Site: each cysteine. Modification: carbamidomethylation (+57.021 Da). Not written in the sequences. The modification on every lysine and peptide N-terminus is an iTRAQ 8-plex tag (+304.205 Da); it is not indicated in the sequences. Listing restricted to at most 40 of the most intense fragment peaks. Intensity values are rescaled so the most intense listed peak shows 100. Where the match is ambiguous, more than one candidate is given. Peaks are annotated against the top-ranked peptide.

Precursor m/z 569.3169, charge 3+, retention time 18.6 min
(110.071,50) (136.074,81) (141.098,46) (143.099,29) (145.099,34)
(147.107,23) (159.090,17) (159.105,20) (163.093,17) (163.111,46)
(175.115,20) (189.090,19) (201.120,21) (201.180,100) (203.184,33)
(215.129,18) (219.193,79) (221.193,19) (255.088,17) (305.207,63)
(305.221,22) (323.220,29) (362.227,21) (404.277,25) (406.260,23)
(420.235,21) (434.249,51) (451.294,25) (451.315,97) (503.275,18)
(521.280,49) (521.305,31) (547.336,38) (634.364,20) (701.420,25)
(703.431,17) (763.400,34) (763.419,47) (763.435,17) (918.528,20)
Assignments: 451.315 -> y1 +K, 701.420 -> y3 +SY, 406.260 -> b1 +T, 521.280 -> b2 +N(deam), 634.364 -> b3 +L, 763.419 -> b4 +E, 503.275 -> b2-H2O, 136.074 -> imm. Y
What it could be:
  TN(deam)LELESYK (98%)
Chemical formula: C62[13C]14H124N16[15N]2O25 | Monoisotopic mass: 1704.9395 Da | Mass error: -6.2 ppm | Share of listed intensity explained: 26% | Backbone bonds with an ion: 6 of 8 | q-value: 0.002 | Observed mass: 1704.929 Da | Residues whose order the peaks leave open: L5-E6, S7-Y8

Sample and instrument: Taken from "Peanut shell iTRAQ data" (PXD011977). The material is from Arachis hypogaea. The digestion used trypsin. Acquired on TripleTOF 5600.